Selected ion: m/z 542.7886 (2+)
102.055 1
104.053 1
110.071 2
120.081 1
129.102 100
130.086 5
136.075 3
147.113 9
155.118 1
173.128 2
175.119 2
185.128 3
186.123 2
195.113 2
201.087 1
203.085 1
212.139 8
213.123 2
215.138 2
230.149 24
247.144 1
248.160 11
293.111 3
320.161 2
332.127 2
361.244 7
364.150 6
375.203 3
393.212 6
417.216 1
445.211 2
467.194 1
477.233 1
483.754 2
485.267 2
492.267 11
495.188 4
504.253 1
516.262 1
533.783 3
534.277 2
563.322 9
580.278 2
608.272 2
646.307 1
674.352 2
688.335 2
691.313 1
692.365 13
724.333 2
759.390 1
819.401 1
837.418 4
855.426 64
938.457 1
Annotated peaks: 147.113 -> y(1), 248.160 -> y(2), 361.244 -> y(3), 563.322 -> y(5), 692.365 -> y(6), 855.426 -> y(7), 492.267 -> y(8)^2+, 230.149 -> b(2), 393.212 -> b(3), 724.333 -> b(6), 837.418 -> b(7), 938.457 -> b(8), 129.102 -> y(1)-H2O, 130.086 -> y(1)-NH3, 674.352 -> y(6)-H2O, 483.754 -> y(8)-NH3^2+, 212.139 -> b(2)-H2O, 213.123 -> b(2)-NH3, 375.203 -> b(3)-H2O, 819.401 -> b(7)-H2O, 533.783 -> precursor-H2O^2+, 534.277 -> precursor-NH3^2+, 201.087 -> internal EA, 203.085 -> internal AM, 215.138 -> internal LT, 293.111 -> internal YE, 332.127 -> internal EAM, 364.150 -> internal YEA, 417.216 -> internal AMLT, 445.211 -> internal EAML, 495.188 -> internal YEAM, 102.055 -> Imm-E, 104.053 -> Imm-M, 136.075 -> Imm-Y
Possible identities:
1) TKYEAMLTK [99%]
Chemical formula: C48H81N11O15S
Precursor mass error: -0.7 ppm
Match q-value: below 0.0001
Protein: Zn-dependent PLC domain-containing protein (AXG93_3242s1490, A0A176WK08)
Location: 98-106
Neutral mass: 1083.563 Da
Residues the ladder does not order: A5-M6

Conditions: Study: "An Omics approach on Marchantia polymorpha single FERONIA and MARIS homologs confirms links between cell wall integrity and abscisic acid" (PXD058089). Organism(s): Marchantia polymorpha. Conditions of this sample: run type: fraction series; material: thallus with rhizoids; pooled conditions: Tak-1, Tak-2, Mpfer-1, Mpmri-1; extract: strong cation exchange fractionation; fraction: SCX fraction 8. Digestion of the proteins employed trypsin. MS/MS on Q Exactive Plus, fragmentation by HCD.